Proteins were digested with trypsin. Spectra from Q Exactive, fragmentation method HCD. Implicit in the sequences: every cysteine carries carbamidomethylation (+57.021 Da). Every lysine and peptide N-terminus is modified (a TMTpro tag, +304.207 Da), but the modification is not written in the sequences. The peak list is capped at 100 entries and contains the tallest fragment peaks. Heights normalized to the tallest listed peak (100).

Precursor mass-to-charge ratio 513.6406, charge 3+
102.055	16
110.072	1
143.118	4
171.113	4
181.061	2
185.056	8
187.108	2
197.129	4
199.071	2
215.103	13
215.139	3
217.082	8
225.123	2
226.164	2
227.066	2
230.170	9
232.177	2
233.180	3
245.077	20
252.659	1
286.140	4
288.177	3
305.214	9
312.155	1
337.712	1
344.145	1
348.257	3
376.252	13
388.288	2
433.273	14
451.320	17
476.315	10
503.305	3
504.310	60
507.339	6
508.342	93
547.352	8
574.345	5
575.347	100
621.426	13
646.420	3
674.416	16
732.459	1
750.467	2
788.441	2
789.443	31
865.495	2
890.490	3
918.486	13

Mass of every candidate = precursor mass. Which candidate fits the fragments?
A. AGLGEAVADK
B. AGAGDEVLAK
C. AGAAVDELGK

Result: C, AGAAVDELGK. Matched b and y ions by option: 4 for A, 5 for B and 13 for C.

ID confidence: 0.99
Explained peaks: 102.055 (Imm-E); 143.118 (int(AV-28)); 171.113 (int(AV)); 187.108 (int(VD-28)); 215.103 (int(VD)); 217.082 (int(DE-28)); 226.164 (y1^2); 227.066 (int(DE-18)); 245.077 (int(DE)); 286.140 (int(AVD)); 305.214 (intact tag); 344.145 (int(VDE)); 348.257 (a1); 376.252 (b1); 433.273 (b2); 451.320 (y1); 476.315 (a3); 504.310 (b3); 508.342 (y2); 547.352 (a4); 575.347 (b4); 621.426 (y3); 646.420 (a5); 674.416 (b5); 732.459 (y4-18); 750.467 (y4); 789.443 (b6); 865.495 (y5); 890.490 (a7); 918.486 (b7)